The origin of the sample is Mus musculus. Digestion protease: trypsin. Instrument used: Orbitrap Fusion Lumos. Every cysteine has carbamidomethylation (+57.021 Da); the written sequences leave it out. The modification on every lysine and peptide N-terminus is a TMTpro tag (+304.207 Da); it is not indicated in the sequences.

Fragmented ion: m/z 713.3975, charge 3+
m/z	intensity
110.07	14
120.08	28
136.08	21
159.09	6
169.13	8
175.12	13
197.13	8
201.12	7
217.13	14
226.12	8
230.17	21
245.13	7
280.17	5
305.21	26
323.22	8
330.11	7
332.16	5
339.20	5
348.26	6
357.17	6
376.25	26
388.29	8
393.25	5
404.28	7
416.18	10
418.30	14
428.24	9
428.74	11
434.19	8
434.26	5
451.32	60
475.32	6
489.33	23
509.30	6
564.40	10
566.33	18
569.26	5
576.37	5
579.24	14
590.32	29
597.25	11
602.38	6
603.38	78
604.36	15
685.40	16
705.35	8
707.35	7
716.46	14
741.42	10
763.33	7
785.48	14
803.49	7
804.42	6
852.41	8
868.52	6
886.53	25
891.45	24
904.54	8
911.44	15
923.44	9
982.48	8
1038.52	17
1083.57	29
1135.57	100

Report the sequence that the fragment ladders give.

The 3+ precursor ion, m/z 713.3975, has neutral mass 2137.171 Da.

y series, reading in from the C-terminus, initial value water plus a proton (19.018):
y1 175.12: +156.10 = R
y(n) 590.32: +415.20 = a gap that this step does not resolve
y(n) 705.35: +115.03 = D
y(n) 804.42: +99.07 = V
y(n) 891.45: +87.03 = S
y(n) 1038.52: +147.07 = F
y(n) 1135.57: +97.05 = P
The last y ion falls 1002.61 short of MH+, which corresponds to a gap that this step does not resolve

b fragments, read from the N-terminus, starting with one proton (1.007):
b1 376.25: +375.24 = A with the terminal +304.21
b2 489.33: +113.08 = L/I
b3 603.38: +114.05 = N
b4 716.46: +113.08 = L/I
b5 803.49: +87.03 = S
b6 904.54: +101.05 = T

Across the two ladders, b 904.54 to the complement of y 1135.57: 99.08 = V

These singly charged ions give only part of the sequence: ALNLSTVPFSVD(415.20 Da)R. Read L as L or I.

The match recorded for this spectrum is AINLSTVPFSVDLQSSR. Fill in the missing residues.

- LQSS: calculated 415.207, observed 415.20
The whole peptide comes to 2137.170 Da, against 2137.171 measured.

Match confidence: very strong
Fragment annotation: y1 = 175.12 | y5 = 590.32 | y6 = 705.35 | y7 = 804.42 | y8 = 891.45 | y9 = 1038.52 | y10 = 1135.57 | b1 = 376.25 | b2 = 489.33 | b3 = 603.38 | b4 = 716.46 | b5 = 803.49 | b6 = 904.54 | y3-NH3 = 332.16 | b5-H2O = 785.48 | b6-H2O = 886.53 | a1 = 348.26 | int. VP-CO = 169.13 | int. VP = 197.13 | int. LS = 201.12 | int. PF-CO = 217.13 | int. PF = 245.13 | int. DLQ = 357.17 | immonium F = 120.08 | intact tag = 305.21